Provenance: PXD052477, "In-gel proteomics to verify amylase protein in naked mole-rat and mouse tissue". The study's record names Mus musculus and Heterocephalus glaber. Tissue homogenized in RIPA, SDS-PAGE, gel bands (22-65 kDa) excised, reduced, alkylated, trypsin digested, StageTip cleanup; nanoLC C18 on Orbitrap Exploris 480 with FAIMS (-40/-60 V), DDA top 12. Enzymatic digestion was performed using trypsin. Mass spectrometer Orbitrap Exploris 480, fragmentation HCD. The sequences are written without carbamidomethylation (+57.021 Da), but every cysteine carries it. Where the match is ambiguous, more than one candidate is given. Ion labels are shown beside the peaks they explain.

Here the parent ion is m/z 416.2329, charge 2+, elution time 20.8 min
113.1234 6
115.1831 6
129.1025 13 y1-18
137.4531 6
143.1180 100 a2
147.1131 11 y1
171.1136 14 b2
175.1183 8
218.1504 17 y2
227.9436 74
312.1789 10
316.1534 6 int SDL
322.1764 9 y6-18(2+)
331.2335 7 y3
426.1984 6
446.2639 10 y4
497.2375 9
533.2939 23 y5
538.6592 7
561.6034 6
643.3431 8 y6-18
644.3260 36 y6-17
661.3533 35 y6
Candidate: GIQSDLAK, very high, 99%
Formula: C35H62N10O13; Theoretical neutral mass: 830.4498 Da; Mass error: +1.8 ppm; Intensity explained: 68%; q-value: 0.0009; Residues whose order the peaks leave open: G1-I2